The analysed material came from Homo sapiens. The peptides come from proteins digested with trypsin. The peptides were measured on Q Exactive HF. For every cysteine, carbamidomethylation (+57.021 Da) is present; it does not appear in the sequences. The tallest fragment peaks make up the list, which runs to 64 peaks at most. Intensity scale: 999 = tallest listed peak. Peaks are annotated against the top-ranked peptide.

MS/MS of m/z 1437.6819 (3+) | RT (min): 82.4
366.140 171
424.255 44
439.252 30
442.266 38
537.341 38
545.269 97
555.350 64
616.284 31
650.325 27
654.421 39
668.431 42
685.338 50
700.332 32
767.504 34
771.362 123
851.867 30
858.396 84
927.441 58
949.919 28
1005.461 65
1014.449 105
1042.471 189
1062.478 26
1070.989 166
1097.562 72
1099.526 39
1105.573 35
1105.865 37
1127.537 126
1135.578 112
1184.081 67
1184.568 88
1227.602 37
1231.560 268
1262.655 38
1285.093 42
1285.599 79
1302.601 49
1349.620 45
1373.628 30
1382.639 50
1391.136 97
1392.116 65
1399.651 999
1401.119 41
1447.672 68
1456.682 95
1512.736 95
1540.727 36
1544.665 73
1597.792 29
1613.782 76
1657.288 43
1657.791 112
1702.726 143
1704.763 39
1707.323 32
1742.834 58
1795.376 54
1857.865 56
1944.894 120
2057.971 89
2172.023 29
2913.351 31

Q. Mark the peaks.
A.
- y5, 545.269
- y7 +PE, 771.362
- y8 +S, 858.396
- y9 +F, 1005.461
- y11 +PE, 1231.560
- y11++, 616.284
- y12 +A, 1302.601
- y13 +P, 1399.651
- y13++, 700.332
- y14 +L, 1512.736
- y15 +T, 1613.782
- y16 +E, 1742.834
- y17 +D, 1857.865
- y18 +S, 1944.894
- y19 +L, 2057.971
- b5, 685.338
- b7 +NQ, 927.441
- b8 +N[+0.9840], 1042.471
- b13, 1544.665
- b15 +SA, 1702.726
- b15++, 851.867
- b17++ +PV, 949.919
- b18++ +E, 1014.449
- b19++ +L, 1070.989
- b20++ +I, 1127.537
- b21++ +L, 1184.081
- b22++ +S, 1227.602
- b23++ +D, 1285.093
- b24++ +E, 1349.620
- b26++ +TL, 1456.682
- b28++ +PA, 1540.727
- y13-NH3, 1382.639
- y30-H2O++, 1597.792
- b19-NH3++, 1062.478
- b25-H2O++, 1391.136
- b26-H2O++, 1447.672
- b23++ isotope, 1285.599

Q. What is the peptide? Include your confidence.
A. YRLHDNQN[+0.9840]GWSGDSAPVELILSDETLPAPEFSPEPESGR - 0.95